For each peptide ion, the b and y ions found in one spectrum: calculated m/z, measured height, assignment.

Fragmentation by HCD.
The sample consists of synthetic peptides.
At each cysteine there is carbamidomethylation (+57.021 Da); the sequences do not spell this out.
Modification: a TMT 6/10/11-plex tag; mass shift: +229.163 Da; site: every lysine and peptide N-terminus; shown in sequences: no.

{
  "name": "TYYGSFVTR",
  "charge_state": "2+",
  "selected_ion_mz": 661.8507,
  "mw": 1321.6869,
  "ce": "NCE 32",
  "peaks": [[1148.583,44,"b8"],[1047.535,42,"b7"],[992.484,60,"y8"],[948.466,89,"b6"],[829.420,42,"y7"],[801.398,70,"b5"],[714.366,22,"b4"],[666.357,30,"y6"],[657.345,25,"b3"],[609.336,9,"y5"],[522.303,6,"y4"],[494.281,31,"b2"],[375.235,3,"y3"],[331.218,42,"b1"],[276.167,9,"y2"],[175.119,100,"y1"]]
}

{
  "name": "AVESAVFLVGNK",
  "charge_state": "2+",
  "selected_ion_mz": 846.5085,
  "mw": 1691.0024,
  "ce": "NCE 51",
  "peaks": [[933.524,3,"b7"],[786.456,15,"b6"],[759.493,2,"y5"],[687.387,43,"b5"],[646.409,4,"y4"],[616.350,62,"b4"],[547.340,10,"y3"],[529.318,60,"b3"],[490.319,4,"y2"],[400.276,41,"b2"],[376.276,12,"y1"],[301.207,100,"b1"]]
}

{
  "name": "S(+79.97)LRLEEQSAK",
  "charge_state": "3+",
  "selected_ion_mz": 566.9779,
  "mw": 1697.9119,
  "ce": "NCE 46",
  "peaks": [[1033.573,4,"y7"],[791.446,7,"y5"],[662.403,12,"y4"],[534.345,47,"y3"],[447.313,58,"y2"],[397.169,12,"b1"],[376.276,100,"y1"],[333.681,19,"b3²⁺"]]
}

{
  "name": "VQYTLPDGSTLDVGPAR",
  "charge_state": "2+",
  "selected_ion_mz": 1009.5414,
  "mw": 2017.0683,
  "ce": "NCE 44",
  "peaks": [[1398.722,2,"y14"],[1297.675,1,"y13"],[1184.591,7,"y12"],[1087.538,2,"y11"],[1046.572,3,"b7"],[972.511,29,"y10"],[915.489,3,"y9"],[834.492,12,"b5"],[828.457,2,"y8"],[727.410,3,"y7"],[721.408,31,"b4"],[620.361,35,"b3"],[614.326,5,"y6"],[499.299,100,"y5"],[457.297,67,"b2"],[400.230,18,"y4"],[343.209,9,"y3"],[329.239,62,"b1"],[246.156,1,"y2"],[175.119,37,"y1"]]
}

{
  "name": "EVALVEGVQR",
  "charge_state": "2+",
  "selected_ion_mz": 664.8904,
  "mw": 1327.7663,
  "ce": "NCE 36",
  "peaks": [[1154.662,13,"b9"],[1026.603,16,"b8"],[970.568,55,"y9"],[927.535,55,"b7"],[871.500,50,"y8"],[870.513,39,"b6"],[800.462,20,"y7"],[741.471,53,"b5"],[687.378,20,"y6"],[642.402,100,"b4"],[588.310,14,"y5"],[529.318,63,"b3"],[459.267,71,"y4"],[458.281,38,"b2"],[402.246,3,"y3"],[359.213,67,"b1"],[303.178,6,"y2"],[175.119,55,"y1"]]
}

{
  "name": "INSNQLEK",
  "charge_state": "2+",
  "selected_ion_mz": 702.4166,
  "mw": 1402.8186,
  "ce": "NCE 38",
  "peaks": [[1061.579,55,"y7"],[1028.557,40,"b7"],[947.536,25,"y6"],[899.515,30,"b6"],[860.504,20,"y5"],[786.431,51,"b5"],[746.461,20,"y4"],[658.372,33,"b4"],[618.402,36,"y3"],[544.329,19,"b3"],[505.318,46,"y2"],[457.297,37,"b2"],[376.276,100,"y1"],[343.254,73,"b1"]]
}

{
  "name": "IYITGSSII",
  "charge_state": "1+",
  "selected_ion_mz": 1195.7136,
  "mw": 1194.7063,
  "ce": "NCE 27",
  "peaks": [[1064.619,84,"b8"],[951.535,78,"b7"],[864.503,54,"b6"],[853.467,8,"y8"],[777.471,35,"b5"],[720.449,68,"b4"],[690.403,4,"y7"],[619.402,100,"b3"],[577.319,4,"y6"],[506.318,60,"b2"],[343.254,45,"b1"]]
}